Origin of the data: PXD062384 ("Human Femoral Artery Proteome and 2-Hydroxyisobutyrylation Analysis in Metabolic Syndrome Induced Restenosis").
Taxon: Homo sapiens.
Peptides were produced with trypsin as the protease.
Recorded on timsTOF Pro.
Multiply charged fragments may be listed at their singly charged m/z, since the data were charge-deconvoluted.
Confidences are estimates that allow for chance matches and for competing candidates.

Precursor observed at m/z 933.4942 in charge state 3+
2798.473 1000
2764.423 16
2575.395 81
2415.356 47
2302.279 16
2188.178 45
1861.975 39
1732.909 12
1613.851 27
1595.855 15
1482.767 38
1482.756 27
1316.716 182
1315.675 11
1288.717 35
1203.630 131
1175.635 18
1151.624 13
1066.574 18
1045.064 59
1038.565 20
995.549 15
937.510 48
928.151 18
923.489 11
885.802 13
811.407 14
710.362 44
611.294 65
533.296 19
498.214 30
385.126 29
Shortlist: {"SHC(cam)LLVTLAAHLPAEFTPAVHASLDK": 0.99}
Modified residues: carbamidomethylation on C3
Elemental formula: C126H200N34O36S
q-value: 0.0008
Protein's organism: Homo sapiens
Peptide ends: one end was not made by the enzyme
Fragment assignments: 533.296 -> y5 | 937.510 -> y9 | 1038.565 -> y10 | 1482.756 -> y14 | 1595.855 -> y15 | 1732.909 -> y16 | 1045.064 -> y20 2+ | 2188.178 -> y21 | 385.126 -> b3 | 498.214 -> b4 | 611.294 -> b5 | 710.362 -> b6 | 811.407 -> b7 | 995.549 -> b9 | 1066.574 -> b10 | 1203.630 -> b11 | 1316.716 -> b12 | 1613.851 -> b15 | 1861.975 -> b17 | 1175.635 -> a11 | 1288.717 -> a12 | 2798.473 -> parent